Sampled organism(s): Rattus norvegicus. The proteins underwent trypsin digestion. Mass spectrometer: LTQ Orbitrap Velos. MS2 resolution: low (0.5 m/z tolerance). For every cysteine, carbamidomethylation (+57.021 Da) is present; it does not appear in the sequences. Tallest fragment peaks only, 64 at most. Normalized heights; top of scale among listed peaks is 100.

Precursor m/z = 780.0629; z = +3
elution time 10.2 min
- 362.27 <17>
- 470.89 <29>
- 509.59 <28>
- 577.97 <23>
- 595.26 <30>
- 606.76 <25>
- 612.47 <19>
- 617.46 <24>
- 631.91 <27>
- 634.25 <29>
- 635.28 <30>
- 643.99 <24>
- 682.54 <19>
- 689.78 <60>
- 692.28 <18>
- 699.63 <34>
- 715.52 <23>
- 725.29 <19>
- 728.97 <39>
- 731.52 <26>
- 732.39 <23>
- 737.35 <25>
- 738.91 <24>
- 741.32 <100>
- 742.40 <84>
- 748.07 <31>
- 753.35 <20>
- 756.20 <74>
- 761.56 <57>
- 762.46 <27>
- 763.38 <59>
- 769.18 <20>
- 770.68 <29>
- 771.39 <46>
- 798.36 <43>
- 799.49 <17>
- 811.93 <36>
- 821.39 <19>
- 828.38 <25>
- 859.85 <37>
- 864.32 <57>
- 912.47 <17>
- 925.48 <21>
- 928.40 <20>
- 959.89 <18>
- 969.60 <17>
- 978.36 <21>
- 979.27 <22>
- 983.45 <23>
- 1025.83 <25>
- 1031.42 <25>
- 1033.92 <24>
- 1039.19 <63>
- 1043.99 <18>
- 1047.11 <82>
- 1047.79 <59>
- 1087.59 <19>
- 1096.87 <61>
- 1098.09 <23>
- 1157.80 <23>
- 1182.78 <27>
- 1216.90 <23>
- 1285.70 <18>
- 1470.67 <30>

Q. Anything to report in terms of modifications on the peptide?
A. Nope.

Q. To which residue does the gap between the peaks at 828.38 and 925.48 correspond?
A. The peaks are 97.10 apart, matching proline (P) with residue mass 97.05.

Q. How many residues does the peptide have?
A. Its length is 22 residues.

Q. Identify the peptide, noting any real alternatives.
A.
#1 GPVETKSEPQESEAKPAPTEVK [99%]

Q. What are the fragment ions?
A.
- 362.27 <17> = unknown
- 470.89 <29> = y9++
- 509.59 <28> = unknown
- 577.97 <23> = unknown
- 595.26 <30> = b6-NH3
- 606.76 <25> = unknown
- 612.47 <19> = b6
- 617.46 <24> = unknown
- 631.91 <27> = unknown
- 634.25 <29> = unknown
- 635.28 <30> = b12++
- 643.99 <24> = unknown
- 682.54 <19> = unknown
- 689.78 <60> = unknown
- 692.28 <18> = unknown
- 699.63 <34> = b13++ or b7
- 715.52 <23> = unknown
- 725.29 <19> = unknown
- 728.97 <39> = y20+++
- 731.52 <26> = b21+++
- 732.39 <23> = unknown
- 737.35 <25> = unknown
- 738.91 <24> = unknown
- 741.32 <100> = y7
- 742.40 <84> = unknown
- 748.07 <31> = unknown
- 753.35 <20> = unknown
- 756.20 <74> = y14++
- 761.56 <57> = unknown
- 762.46 <27> = unknown
- 763.38 <59> = unknown
- 769.18 <20> = unknown
- 770.68 <29> = unknown
- 771.39 <46> = unknown
- 798.36 <43> = unknown
- 799.49 <17> = unknown
- 811.93 <36> = unknown
- 821.39 <19> = unknown
- 828.38 <25> = b8
- 859.85 <37> = unknown
- 864.32 <57> = y16++
- 912.47 <17> = unknown
- 925.48 <21> = b9
- 928.40 <20> = y17++
- 959.89 <18> = unknown
- 969.60 <17> = y18-H2O++
- 978.36 <21> = y18++
- 979.27 <22> = unknown
- 983.45 <23> = unknown
- 1025.83 <25> = unknown
- 1031.42 <25> = unknown
- 1033.92 <24> = unknown
- 1039.19 <63> = unknown
- 1043.99 <18> = unknown
- 1047.11 <82> = b20++
- 1047.79 <59> = unknown
- 1087.59 <19> = b21-H2O++
- 1096.87 <61> = b21++
- 1098.09 <23> = unknown
- 1157.80 <23> = unknown
- 1182.78 <27> = unknown
- 1216.90 <23> = unknown
- 1285.70 <18> = y12
- 1470.67 <30> = unknown